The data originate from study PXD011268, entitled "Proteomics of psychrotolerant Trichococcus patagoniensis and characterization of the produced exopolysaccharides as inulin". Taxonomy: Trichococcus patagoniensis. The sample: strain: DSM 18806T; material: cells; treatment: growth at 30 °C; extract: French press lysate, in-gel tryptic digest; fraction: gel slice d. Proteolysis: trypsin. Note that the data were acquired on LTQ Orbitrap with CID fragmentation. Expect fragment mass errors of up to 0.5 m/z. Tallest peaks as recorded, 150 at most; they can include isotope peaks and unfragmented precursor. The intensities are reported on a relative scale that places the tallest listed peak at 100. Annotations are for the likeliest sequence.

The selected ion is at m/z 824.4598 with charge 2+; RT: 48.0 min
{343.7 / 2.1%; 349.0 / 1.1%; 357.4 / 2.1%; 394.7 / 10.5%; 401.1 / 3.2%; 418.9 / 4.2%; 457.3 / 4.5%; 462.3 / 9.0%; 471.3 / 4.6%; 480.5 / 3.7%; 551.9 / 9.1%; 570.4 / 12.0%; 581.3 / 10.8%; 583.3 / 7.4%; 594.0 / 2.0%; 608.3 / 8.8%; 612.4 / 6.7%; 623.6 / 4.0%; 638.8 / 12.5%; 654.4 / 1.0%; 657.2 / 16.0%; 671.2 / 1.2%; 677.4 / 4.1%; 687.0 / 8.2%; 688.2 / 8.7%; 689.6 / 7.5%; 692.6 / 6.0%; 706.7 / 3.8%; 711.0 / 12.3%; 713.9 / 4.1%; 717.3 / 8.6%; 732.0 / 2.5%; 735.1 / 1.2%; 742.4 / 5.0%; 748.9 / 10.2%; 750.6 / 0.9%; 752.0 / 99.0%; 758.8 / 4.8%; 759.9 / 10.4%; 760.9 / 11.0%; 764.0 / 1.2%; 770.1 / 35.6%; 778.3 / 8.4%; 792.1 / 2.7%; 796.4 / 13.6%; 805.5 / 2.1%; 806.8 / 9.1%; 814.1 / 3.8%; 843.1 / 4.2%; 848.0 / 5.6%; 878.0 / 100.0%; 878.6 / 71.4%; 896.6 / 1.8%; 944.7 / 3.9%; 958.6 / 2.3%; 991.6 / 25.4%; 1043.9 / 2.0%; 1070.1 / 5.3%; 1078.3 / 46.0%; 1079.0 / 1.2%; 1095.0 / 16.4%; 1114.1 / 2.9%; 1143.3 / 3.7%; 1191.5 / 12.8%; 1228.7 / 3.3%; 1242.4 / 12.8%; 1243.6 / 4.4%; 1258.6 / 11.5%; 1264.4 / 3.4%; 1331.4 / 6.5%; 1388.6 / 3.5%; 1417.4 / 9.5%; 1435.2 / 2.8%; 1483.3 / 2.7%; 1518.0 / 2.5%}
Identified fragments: 878.0 is y8 | 1078.3 is y10 | 770.1 is b7 | 991.6 is y9 | 657.2 is b6 | 1191.5 is y11 | 570.4 is b5 | 1331.4 is b12 | 742.4 is a7 | 1388.6 is b13
Best match: IVDELSIPVM[Oxidation]AFGLK [almost certain]
Modified residues: oxidation on M10; Formula: C76H126N16O22S; Theoretical neutral mass: 1646.8953 Da; Precursor mass error: +5.9 ppm; Matched intensity: 33%; Cleavages seen: 6 of 14; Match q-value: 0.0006; Protein's organism: Trichococcus patagoniensis; Measured neutral mass: 1646.905 Da; Stretches of unproven order: I1-E4, P8-F12, L14-K15